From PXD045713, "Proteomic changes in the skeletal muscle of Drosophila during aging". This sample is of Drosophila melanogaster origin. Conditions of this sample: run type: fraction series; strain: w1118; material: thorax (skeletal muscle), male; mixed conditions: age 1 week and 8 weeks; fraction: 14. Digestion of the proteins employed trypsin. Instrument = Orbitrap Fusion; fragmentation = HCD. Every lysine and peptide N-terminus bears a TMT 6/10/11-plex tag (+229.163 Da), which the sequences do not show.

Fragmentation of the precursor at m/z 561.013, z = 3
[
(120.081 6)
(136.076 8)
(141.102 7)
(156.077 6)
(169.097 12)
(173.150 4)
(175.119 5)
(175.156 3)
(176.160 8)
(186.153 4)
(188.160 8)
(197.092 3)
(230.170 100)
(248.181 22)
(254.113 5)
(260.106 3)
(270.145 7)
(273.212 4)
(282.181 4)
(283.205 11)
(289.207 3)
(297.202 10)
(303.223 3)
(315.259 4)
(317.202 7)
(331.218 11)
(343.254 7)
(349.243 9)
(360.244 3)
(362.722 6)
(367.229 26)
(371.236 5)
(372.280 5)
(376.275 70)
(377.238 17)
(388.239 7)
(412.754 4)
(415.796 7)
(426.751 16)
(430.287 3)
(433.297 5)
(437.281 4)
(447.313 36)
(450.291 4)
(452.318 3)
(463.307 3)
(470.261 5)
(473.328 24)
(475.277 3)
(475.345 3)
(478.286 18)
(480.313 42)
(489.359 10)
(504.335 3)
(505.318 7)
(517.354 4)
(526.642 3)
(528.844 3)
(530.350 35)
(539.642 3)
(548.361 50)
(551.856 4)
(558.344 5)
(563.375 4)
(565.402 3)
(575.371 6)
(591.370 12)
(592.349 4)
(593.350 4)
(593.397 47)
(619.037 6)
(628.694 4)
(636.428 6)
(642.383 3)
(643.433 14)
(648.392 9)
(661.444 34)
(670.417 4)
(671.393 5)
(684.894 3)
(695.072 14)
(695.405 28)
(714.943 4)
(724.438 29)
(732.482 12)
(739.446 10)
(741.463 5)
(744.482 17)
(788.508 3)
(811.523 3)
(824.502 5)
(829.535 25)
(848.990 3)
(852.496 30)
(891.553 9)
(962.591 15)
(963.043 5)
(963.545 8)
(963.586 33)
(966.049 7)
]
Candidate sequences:
- HLIMQPALTAK	secure, 99%
Formula: C71[13C]8H135N17[15N]2O18S | Calculated monoisotopic mass: 1680.0162 Da | Intensity explained: 54% | Cleavages seen: 10 of 10 | Protein match: RE28271p (Dmel\CG5726, Q7JRH5) | Protein positions: 267-277 | Taxon: Drosophila melanogaster | Observed mass: 1680.017 Da | Order not shown by the fragments: none
Marked peaks:
  141.10 PA-CO internal
  169.10 PA internal
  230.17 tag ion
  260.11 MQ internal
  282.18 PAL internal
  297.20 b3++
  362.72 b4++
  367.23 b1
  376.28 y1
  426.75 b5++
  430.29 y2-NH3
  447.31 y2
  452.32 a2
  475.28 b6++
  480.31 b2
  530.35 y3-H2O
  548.36 y3
  565.40 a3
  593.40 b3
  643.43 y4-H2O
  661.44 y4
  724.44 b4
  732.48 y5
  811.52 y6-H2O
  824.50 a5
  829.54 y6
  852.50 b5